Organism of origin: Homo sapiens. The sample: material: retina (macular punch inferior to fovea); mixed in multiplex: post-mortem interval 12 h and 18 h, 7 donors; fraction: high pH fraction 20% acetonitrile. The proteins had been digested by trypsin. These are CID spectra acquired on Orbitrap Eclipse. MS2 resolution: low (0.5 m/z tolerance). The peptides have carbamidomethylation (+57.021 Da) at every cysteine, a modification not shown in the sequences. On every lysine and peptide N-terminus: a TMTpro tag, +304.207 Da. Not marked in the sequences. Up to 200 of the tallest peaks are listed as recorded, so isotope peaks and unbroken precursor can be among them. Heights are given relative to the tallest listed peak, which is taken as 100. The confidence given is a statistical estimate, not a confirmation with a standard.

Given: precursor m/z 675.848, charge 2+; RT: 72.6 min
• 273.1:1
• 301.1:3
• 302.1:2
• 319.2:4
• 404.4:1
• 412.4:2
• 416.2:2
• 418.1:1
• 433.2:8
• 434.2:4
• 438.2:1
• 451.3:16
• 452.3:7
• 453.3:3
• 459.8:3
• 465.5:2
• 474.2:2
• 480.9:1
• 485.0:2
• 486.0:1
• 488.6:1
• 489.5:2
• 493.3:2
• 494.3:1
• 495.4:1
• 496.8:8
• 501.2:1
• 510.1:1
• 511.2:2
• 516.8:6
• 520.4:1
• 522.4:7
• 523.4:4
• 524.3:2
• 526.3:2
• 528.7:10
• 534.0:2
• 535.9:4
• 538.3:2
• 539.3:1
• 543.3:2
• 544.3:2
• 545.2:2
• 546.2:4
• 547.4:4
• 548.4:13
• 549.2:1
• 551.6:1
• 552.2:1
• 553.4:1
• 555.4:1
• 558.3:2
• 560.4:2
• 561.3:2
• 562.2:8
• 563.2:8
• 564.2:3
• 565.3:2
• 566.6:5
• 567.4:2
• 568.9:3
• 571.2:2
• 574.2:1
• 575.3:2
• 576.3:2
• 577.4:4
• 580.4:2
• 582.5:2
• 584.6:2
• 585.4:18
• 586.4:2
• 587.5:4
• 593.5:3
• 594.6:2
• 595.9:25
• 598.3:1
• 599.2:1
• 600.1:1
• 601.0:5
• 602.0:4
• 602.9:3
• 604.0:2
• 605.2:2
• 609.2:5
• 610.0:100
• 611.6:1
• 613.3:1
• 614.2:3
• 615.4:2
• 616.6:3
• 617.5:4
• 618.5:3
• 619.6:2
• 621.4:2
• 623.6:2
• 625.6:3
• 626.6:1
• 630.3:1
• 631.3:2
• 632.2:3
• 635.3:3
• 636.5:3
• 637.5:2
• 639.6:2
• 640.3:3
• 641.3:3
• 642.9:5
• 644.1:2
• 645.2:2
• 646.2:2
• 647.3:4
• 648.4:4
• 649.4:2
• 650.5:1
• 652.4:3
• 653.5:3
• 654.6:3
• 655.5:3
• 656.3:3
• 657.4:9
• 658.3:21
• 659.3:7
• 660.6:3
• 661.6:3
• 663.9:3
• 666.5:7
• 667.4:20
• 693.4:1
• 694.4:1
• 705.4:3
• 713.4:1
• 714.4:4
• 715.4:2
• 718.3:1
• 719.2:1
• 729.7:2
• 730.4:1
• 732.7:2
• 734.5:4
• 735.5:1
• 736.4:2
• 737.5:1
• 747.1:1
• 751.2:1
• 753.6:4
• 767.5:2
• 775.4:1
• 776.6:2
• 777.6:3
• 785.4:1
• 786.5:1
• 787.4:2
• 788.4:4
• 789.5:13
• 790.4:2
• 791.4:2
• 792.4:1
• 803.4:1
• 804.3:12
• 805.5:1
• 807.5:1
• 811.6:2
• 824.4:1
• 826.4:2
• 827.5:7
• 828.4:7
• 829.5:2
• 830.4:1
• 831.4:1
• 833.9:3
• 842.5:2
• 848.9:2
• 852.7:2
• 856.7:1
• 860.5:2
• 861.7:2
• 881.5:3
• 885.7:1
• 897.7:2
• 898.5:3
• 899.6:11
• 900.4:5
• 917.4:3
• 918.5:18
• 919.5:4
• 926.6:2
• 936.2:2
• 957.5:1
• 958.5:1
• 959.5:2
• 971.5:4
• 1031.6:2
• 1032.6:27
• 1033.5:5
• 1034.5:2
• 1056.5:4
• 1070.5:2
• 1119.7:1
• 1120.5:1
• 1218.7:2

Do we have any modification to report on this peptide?
No, nothing to report.

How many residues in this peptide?
A total of 8 residues.

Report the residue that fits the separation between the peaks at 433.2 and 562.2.
The gap equals 129.0 and corresponds to glutamate (E), which has a residue mass of 129.0.

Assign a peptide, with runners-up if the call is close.
EEILENWN (95%)

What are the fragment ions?
319.2,y2 +WN
433.2,y3 +N
562.2,y4 +E
788.4,y6 +IL
917.4,y7 +E
789.5,b4
918.5,b5 +E
1032.6,b6 +N
301.1,y2-H2O
658.3,y5-NH3 or b3-H2O
790.4,b4 M+1
919.5,b5 M+1
1033.5,b6 M+1

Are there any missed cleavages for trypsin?
Zero.

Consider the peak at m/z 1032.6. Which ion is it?
Ion b6 is the peak at m/z 1032.6: the first 6 residues (EEILEN), charge 1+.

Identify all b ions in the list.
b4, b5 and b6.